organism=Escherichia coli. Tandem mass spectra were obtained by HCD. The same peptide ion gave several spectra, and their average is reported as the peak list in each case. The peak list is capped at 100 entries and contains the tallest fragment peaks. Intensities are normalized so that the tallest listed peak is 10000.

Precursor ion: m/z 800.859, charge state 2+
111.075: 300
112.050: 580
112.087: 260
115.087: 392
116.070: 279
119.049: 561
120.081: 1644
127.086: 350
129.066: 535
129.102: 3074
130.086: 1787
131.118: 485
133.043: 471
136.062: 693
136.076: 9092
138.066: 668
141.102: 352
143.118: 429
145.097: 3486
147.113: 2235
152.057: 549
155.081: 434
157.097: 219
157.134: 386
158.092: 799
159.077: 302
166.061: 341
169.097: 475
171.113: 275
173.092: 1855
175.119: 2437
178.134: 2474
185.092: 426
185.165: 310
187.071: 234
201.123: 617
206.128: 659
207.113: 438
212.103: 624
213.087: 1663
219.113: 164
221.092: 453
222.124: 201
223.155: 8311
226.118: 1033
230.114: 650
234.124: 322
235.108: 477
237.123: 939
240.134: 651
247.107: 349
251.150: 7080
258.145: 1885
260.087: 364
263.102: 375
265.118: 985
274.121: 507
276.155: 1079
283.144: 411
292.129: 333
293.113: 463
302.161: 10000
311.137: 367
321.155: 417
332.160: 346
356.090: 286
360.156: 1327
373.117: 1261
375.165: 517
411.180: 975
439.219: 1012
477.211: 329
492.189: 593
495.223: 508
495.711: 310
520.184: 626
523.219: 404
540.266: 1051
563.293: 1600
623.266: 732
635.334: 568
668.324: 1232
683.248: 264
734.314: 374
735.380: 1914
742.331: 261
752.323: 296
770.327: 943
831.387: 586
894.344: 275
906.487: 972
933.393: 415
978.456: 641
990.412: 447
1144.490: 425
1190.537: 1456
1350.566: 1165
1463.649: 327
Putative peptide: HLC[+57.0215]PDFYGATYEK
Est. probability: 99%
Alternatives: none close
Chemical formula: C73H101N17O22S
Calculated monoisotopic mass: 1599.7028 Da
Share of listed intensity explained: 64%
Cleavages seen: 11 of 12
Stretches of unproven order: P4-D5
Interpreted peaks: 147.113 y1, 276.155 y2, 439.219 y3, 540.266 y4, 668.324 y6, 831.387 y7, 978.456 y8, 1190.537 y10, 1350.566 y11, 1463.649 y12, 251.150 b2, 411.180 b3, 623.266 b5, 770.327 b6, 933.393 b7, 990.412 b8, 495.711 b8^2+, 129.102 y1-H2O, 130.086 y1-NH3, 258.145 y2-H2O, 752.323 b6-H2O, 1144.490 b10-H2O, 223.155 a2, 742.331 a6, 129.066 int. GA, 145.097 int. AT-CO, 155.081 int. AT-H2O, 173.092 int. AT, 185.092 int. PD-CO, 212.103 int. GAT-H2O, 213.087 int. PD, 221.092 int. YG, 230.114 int. GAT, 235.108 int. DF-CO, 237.123 int. TY-CO, 247.107 int. TY-H2O, 263.102 int. DF, 265.118 int. TY, 274.121 int. LC[+57.0215], 283.144 int. FY-CO, 292.129 int. YGA, 293.113 int. YE, 311.137 int. FY, 360.156 int. PDF, 373.117 int. C[+57.0215]PD, 520.184 int. C[+57.0215]PDF, 523.219 int. PDFY, 120.081 immonium F, 133.043 immonium C(cam), 136.076 immonium Y